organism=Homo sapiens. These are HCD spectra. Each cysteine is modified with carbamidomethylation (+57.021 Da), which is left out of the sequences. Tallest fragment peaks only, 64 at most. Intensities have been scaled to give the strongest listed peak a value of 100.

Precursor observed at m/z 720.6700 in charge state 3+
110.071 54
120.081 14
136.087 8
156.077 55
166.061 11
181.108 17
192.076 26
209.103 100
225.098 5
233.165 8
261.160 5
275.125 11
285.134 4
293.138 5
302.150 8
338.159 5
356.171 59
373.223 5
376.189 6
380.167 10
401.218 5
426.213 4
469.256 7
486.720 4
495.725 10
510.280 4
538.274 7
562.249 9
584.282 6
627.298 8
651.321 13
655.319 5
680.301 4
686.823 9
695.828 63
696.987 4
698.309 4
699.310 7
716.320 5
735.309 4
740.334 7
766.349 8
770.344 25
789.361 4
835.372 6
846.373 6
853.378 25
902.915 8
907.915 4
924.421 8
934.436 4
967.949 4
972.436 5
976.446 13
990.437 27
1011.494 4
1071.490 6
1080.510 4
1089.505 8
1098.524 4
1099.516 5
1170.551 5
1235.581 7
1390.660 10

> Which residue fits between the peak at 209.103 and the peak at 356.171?
The residue matching the gap of 147.068 is phenylalanine (F), residue mass 147.068.

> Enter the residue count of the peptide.
20 residues long.

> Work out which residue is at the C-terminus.
H, that is, histidine.

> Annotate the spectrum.
- 156.077: y1+
- 293.138: y2+
- 380.167: y3+
- 651.321: y6+
- 766.349: y7+
- 853.378: y8+
- 990.437: y9+
- 495.725: y9++
- 1089.505: y10+
- 1390.660: y13+
- 695.828: y13++
- 846.373: y16++
- 902.915: y17++
- 976.446: y18++
- 696.987: y19+++
- 209.103: b2+
- 356.171: b3+
- 469.256: b4+
- 584.282: b5+
- 655.319: b6+
- 770.344: b7+
- 924.421: b9+
- 1071.490: b10+
- 1170.551: b11+
- 934.436: b18++
- 275.125: y2-H2O+
- 835.372: y8-H2O+
- 972.436: y9-H2O+
- 486.720: y9-H2O++
- 686.823: y13-H2O++
- 338.159: b3-H2O+
- 181.108: a2+
- 225.098: internal HS
- 233.165: internal FL-CO
- 261.160: internal FL
- 285.134: internal HF
- 302.150: internal PGF
- 376.189: internal FLD
- 401.218: internal PGFV
- 538.274: internal PGFVH
- 110.071: imm(H)
- 120.081: imm(F)

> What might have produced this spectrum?
AHFLDADPGFVHSDGTISHH (prob. 99%)